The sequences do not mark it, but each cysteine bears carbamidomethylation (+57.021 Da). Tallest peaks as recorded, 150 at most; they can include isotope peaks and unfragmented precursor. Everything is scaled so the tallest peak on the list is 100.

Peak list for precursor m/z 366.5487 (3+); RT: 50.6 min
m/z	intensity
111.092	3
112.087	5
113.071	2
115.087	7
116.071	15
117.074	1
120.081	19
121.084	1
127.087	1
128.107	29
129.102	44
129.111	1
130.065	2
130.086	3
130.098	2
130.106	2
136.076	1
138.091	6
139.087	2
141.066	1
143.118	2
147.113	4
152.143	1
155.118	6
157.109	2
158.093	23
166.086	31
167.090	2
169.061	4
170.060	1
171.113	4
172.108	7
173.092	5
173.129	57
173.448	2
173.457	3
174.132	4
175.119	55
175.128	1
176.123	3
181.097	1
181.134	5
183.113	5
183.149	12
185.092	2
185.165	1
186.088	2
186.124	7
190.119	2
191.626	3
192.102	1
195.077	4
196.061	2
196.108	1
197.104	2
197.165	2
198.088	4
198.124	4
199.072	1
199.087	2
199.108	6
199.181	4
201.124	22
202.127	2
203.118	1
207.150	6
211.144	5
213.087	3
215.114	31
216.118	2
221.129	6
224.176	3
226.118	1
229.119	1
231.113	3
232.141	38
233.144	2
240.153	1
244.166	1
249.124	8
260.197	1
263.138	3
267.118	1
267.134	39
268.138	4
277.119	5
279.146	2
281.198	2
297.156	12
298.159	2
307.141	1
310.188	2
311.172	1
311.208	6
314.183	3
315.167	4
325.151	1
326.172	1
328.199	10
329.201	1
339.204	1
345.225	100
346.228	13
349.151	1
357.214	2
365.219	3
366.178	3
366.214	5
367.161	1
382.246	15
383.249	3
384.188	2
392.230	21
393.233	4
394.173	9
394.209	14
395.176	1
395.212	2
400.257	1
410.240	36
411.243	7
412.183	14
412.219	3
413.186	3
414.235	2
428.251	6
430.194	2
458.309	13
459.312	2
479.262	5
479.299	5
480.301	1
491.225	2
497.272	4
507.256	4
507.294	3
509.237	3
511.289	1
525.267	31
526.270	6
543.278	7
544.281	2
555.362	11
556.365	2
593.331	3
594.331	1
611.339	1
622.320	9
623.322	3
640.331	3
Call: EGKIDPIIGR
How sure: 99%
Mods: none | Calculated mass: 1096.6241 Da | Mass error: +0.2 ppm | Matched intensity: 48% | Bond coverage: 7 of 9 | Protein: Chaperone protein ClpB (clpB, Q8RHQ8) | Organism: Fusobacterium nucleatum | Order taken from the database: E1-K3
Fragment ions: imm(R-17) (112.087), int. IG-28 (143.118), y1-18 (157.109), y1-17 (158.093), b2-18 (169.061), int. IG (171.113), y1 (175.119), y1 13C (176.123), int. PI-28 (183.149), int. DP-28 (185.092), int. GK (186.124), int. ID-28 (201.124), int. ID-28 13C (202.127), int. PI (211.144), int. DP (213.087), y2-17 (215.114), y2-17 13C (216.118), int. ID (229.119), y2 (232.141), y2 13C (233.144), b5-18^2+ (263.138), b3-18 (297.156), b3-18 13C (298.159), b3 (315.167), int. IDP (326.172), y3-17 (328.199), y3-17 13C (329.201), y3 (345.225), y3 13C (346.228), int. KID (357.214), a4 (400.257), b4-18 (410.240), b4-18 13C (411.243), int. GKID (414.235), b4 (428.251), y4 (458.309), y4 13C (459.312), b5-18 (525.267), b5-18 13C (526.270), b5 (543.278), b5 13C (544.281), y5 (555.362), y5 13C (556.365), b6-18 (622.320), b6-18 13C (623.322), b6 (640.331)

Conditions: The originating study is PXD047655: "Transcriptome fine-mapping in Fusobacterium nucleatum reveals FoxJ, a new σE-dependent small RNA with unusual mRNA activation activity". The sample under study is from Fusobacterium nucleatum subsp. nucleatum ATCC 23726. Conditions of this sample: strain: ATCC 23726; material: cells; genome: NZ_CP028109.1. The proteins had been digested by trypsin. MS/MS on Orbitrap Fusion, fragmentation by HCD.